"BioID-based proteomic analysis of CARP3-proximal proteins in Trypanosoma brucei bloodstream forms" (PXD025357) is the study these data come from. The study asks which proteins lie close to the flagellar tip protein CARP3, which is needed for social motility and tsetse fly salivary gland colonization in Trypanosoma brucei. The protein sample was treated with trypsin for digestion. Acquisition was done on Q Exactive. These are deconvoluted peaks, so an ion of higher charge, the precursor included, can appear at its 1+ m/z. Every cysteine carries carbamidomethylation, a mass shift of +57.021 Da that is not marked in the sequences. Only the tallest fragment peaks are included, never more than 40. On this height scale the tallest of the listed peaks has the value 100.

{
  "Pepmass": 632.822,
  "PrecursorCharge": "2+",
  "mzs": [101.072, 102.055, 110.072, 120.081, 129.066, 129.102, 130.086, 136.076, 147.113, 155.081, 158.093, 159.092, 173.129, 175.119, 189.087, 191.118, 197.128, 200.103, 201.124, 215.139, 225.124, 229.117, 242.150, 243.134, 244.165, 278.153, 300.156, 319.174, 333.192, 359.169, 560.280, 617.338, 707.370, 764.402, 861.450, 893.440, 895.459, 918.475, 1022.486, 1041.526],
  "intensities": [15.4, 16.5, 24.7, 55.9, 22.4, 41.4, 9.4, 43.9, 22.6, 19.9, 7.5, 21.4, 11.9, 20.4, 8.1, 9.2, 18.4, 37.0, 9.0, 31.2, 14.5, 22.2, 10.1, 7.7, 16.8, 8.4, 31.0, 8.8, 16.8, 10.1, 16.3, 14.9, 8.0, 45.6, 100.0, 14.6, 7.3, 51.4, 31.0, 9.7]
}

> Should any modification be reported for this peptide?
No, nothing to report.

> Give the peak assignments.
y1 +K	147.113
y2 +M	278.153
y7	707.370
y8 +G	764.402
y9 +P	861.450
y10 +G	918.475
b2 +GA	129.066
b3 +A	200.103
y1-H2O	129.102
y1-NH3	130.086
y12-NH3++	560.280
a2	101.072
internal GP	155.081
internal FGPG	359.169
imm(F)	120.081

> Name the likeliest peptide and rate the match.
#1 GAAFGPGGTTAVMK, 99%

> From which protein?
Nucleoside diphosphate kinase, putative (Tb09.211.2560, Q38DQ0), residues 181 to 194.

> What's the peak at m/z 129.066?
The ion b2 gives the peak at m/z 129.066; it corresponds to the first 2 residues (GA), charge 1+.

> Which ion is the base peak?
m/z 861.450 is due to y9, that is, the last 9 residues (PGGTTAVMK), charge 1+.

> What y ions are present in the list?
y1, y2, y7, y8, y9 and y10.